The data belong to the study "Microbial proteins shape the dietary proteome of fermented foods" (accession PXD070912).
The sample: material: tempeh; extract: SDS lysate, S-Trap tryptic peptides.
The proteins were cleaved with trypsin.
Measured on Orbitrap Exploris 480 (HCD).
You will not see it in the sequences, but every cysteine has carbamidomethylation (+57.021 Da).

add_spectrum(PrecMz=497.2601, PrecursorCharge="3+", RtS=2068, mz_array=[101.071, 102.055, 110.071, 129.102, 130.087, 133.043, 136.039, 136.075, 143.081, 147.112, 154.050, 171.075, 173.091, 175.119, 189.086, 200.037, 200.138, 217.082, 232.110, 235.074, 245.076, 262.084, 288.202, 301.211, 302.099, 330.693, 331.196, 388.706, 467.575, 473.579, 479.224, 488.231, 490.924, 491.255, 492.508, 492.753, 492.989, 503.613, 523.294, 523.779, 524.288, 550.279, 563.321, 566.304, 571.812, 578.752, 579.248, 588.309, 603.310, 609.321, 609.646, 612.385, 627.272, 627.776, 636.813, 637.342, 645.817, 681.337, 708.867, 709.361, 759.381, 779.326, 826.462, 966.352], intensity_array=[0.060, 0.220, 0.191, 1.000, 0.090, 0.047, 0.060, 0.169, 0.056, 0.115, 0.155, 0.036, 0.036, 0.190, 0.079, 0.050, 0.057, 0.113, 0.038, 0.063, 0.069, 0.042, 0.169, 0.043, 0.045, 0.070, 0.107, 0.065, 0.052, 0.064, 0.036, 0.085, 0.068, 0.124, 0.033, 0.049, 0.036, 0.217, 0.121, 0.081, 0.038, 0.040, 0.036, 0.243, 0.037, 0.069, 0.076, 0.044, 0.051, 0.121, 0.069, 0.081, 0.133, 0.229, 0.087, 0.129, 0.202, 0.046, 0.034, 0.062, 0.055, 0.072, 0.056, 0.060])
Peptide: AKDEGYDVSKLHK (confidence 99%)
Modifications: none | Theoretical neutral mass: 1488.7573 Da | Residues the ladder does not order: G5-D7, S9-H12
Explained peaks:
102.055 → Imm-E
110.071 → Imm-H
129.102 → y1-H2O+
130.087 → y1-NH3+
136.075 → Imm-Y
147.112 → y1+
200.138 → b2+
302.099 → internal DEG
473.579 → y12+++
491.255 → precursor-H2O+++
523.779 → y9++
588.309 → y10++
612.385 → y5+
636.813 → y11-H2O++
645.817 → y11++
779.326 → b7+